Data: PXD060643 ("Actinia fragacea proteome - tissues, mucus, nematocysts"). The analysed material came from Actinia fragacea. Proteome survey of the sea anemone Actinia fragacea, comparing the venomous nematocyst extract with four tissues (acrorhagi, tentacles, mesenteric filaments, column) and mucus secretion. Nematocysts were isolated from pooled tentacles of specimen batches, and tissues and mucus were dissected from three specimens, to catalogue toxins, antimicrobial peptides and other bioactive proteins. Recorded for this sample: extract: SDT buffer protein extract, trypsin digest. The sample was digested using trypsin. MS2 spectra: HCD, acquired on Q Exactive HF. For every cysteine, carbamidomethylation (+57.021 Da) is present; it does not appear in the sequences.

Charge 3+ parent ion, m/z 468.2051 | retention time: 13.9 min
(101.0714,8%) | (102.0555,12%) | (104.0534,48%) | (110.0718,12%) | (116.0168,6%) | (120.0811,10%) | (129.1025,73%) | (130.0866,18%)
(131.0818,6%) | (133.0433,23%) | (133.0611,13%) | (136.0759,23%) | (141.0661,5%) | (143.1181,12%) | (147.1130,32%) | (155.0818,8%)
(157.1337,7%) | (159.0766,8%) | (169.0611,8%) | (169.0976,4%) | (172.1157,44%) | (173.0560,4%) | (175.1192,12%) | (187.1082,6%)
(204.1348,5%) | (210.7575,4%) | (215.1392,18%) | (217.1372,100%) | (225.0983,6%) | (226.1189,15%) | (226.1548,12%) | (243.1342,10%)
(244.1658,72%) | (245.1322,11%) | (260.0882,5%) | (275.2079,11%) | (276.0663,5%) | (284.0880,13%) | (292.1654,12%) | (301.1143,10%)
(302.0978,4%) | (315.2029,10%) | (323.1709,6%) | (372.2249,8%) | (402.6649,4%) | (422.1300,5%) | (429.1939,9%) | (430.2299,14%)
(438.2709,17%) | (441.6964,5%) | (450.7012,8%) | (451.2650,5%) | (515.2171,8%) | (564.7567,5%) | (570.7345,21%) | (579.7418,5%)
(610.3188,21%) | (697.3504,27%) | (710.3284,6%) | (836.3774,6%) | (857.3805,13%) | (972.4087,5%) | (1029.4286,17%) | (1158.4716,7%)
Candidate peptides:
1. MIEGDCSGDYKK 99%
Mods: only the fixed ones; Elemental formula: C57H91N15O22S2; Theoretical neutral mass: 1401.5905 Da; Precursor error: +2.1 ppm; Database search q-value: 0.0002; From protein: Annexin (LOC116308481, A0A6P8JAL5); Precursor neutral mass: 1401.593 Da; Order not shown by the fragments: M1-I2, G8-D9
Peaks accounted for: a2 at 217.1372 | y1-H2O at 129.1025 | Imm-M at 104.0534 | y1 at 147.1130 | y6 at 697.3504 | Imm-C(cam) at 133.0433 | Imm-Y at 136.0759 | y10-H2O^2 at 570.7345 | y5 at 610.3188 | int IE-CO at 215.1392 | y1-NH3 at 130.0866 | y9 at 1029.4286 | y3 at 438.2709 | int EGD-H2O at 284.0880 | y7 at 857.3805 | int YK at 292.1654 | Imm-E at 102.0555 | b2 at 245.1322 | y2 at 275.2079 | int IE at 243.1342 | y7^2 at 429.1939 | y9^2 at 515.2171 | y10 at 1158.4716 | int DC at 276.0663 | y10^2 at 579.7418 | y8 at 972.4087 | int SGD at 260.0882 | int EGD at 302.0978 | int GD at 173.0560